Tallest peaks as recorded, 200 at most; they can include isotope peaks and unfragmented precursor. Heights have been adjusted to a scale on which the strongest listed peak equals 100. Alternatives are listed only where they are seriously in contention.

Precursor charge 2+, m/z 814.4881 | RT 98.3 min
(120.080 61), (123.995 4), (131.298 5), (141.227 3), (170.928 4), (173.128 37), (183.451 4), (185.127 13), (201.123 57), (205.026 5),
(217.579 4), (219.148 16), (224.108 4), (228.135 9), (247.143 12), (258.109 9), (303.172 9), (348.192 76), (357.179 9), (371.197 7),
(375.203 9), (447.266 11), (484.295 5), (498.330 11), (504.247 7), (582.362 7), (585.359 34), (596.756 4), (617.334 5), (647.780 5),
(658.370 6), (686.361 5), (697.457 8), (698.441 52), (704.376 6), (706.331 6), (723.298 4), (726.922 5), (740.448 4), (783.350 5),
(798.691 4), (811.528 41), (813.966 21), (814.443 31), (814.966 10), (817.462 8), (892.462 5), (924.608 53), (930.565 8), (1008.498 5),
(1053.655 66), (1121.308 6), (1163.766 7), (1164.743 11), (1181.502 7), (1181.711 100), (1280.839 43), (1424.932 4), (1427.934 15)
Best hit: SLFVQELLLSTLVR[Label:13C(6)15N(4)]
Probability: 99%
Other candidates: none close
Mods: a heavy SILAC label on R14 | Calculated monoisotopic mass: 1626.9584 Da | Precursor mass error: +2.0 ppm | Intensity explained: 71% | Bond coverage: 10 of 13 | Protein: E3 ubiquitin-protein ligase KCMF1 (KCMF1, Q9P0J7) | Protein positions: 317-330 | Observed mass: 1626.962 Da
Marked peaks:
mz,ion
1181.711,y_10+
348.192,b_3+
1053.655,y_9+
120.080,imm. F
201.123,b_2+
924.608,y_8+
698.441,y_6+
811.528,y_7+
173.128,a_2+
585.359,y_5+
219.148,internal FV-CO
185.127,y_1+
247.143,internal FV
498.330,y_4+
447.266,b_4+
357.179,internal VQE
258.109,internal QE
228.135,internal VQ
375.203,internal FVQ
504.247,internal FVQE
582.362,y_10-H2O++
371.197,internal QEL
686.361,b_6-H2O+

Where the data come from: Sample origin: Homo sapiens. The study asks how the E3 ligase adaptor ASB11 controls purinosome formation through ubiquitination of the purine synthesis enzyme PAICS. Cells overexpressing ASB11 (heavy SILAC) or an empty vector (light SILAC) were treated with MG132 and mixed, and ubiquitinated peptides were enriched to map ASB11 substrates. Recorded for this sample: material: kidney cells; treatment: proteasome inhibitor MG132; dose: 1 mM; time: 16 hours; medium: SILAC DMEM with 10% dialyzed fetal bovine serum; extract: K-ε-GG ubiquitin remnant peptide enrichment; method: SILAC (heavy Arg10/Lys6 vs light), Orbitrap Elite; silac mix: ASB11 overexpression (heavy) vs empty vector (light). Proteins were proteolysed with trypsin. Dissociation method: HCD.